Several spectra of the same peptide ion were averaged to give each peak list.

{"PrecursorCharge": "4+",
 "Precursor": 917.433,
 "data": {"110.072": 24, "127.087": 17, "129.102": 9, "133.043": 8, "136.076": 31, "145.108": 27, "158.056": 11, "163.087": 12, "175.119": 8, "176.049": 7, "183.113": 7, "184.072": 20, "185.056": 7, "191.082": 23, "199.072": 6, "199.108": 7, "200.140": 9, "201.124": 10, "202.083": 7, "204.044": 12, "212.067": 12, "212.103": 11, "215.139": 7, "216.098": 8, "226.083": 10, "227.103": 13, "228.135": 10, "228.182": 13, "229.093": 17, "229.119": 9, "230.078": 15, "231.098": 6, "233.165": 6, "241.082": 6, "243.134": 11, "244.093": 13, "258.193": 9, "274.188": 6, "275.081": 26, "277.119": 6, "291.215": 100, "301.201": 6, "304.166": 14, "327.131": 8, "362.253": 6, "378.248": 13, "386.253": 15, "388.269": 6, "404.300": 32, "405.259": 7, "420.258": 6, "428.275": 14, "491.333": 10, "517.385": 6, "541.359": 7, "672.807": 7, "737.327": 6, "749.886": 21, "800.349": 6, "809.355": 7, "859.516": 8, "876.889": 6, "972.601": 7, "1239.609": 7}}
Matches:
#1 (itraq4)-IQPEMYDGHEESGYIDDNDDNIINNNILK(itraq4) - 0.90
Formula: C151[13C]6H240N40[15N]2O57S
Calculated mass: 3665.7035 Da
Matched intensity: 36%
Stretches of unproven order: P3-E10, S12-G13, Y14-I22
What each peak is: 110.072 (immonium H) | 136.076 (immonium Y) | 145.108 (whole tag) | 258.193 (b1) | 274.188 (y1-NH3) | 291.215 (y1) | 386.253 (b2) | 404.300 (y2) | 517.385 (y3) | 672.807 (b10(2+)) | 737.327 (b11(2+)) | 800.349 (b13-H2O(2+)) | 809.355 (b13(2+)) | 859.516 (y6) | 972.601 (y7)

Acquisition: Species: Plasmodium falciparum. The data were collected using HCD fragmentation.